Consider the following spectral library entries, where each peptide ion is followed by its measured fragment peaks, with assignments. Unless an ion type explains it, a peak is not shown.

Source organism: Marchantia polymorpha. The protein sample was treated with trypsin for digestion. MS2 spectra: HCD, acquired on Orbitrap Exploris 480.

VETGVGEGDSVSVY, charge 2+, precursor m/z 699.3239
136.076 58 Y immonium
159.113 59 SV-CO internal
169.097 10 SV-H2O internal
182.081 100 y1
187.071 10 GE internal
187.108 34 SV internal
201.123 28 a2
229.118 40 b2
258.145 12 TGV internal
281.149 23 y2
330.166 8 b3
359.120 12 GEGD internal
369.176 18 b4-H2O
387.187 20 b4
458.260 14 a5
468.245 10 b5-H2O
486.255 23 b5
654.307 12 b7-H2O
672.319 13 b7
826.352 7 b9-H2O
844.367 16 b9
913.389 26 b10-H2O
931.399 18 b10
1099.490 17 b12-H2O
P(correct): 0.99